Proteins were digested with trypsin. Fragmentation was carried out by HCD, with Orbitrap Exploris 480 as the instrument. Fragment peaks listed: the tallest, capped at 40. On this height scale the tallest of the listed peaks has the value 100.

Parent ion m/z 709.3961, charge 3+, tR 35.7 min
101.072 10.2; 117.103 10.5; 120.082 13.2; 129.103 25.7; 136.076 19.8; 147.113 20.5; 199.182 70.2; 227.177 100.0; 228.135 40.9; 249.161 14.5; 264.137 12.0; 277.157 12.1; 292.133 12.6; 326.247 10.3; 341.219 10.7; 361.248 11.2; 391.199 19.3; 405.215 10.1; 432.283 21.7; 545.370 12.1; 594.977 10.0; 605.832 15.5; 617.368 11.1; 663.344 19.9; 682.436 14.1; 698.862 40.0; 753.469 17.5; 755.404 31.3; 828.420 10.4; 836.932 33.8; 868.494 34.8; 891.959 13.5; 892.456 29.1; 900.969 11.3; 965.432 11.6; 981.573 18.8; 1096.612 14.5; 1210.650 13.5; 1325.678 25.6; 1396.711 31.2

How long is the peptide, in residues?
Length: 19 residues.

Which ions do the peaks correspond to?
y1 +K	147.113
y3 +TI	361.248
y4 +A	432.283
y5 +I	545.370
y6 +H	682.436
y7 +A	753.469
y8 +D	868.494
y9 +L	981.573
y10 +D	1096.612
y11 +N	1210.650
y11²⁺	605.832
y12 +D	1325.678
y12²⁺	663.344
y13 +A	1396.711
y13²⁺	698.862
y14²⁺ +L	755.404
y15²⁺ +Y	836.932
y16²⁺ +Q	900.969
b2 +IL	227.177
b3 +V	326.247
b5 +QY	617.368
y1-H2O	129.103
y15-NH3²⁺	828.420
y16-H2O²⁺	891.959
y16-NH3²⁺	892.456
a2	199.182
int. VQ	228.135
int. YL-CO	249.161
int. QY-CO	264.137
int. YL	277.157
int. QY	292.133
int. LVQ	341.219
int. VQY	391.199
int. QYL	405.215
immonium Q	101.072
immonium Y	136.076

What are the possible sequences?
{"ILVQYLADNDLDAHIATIK": "99%"}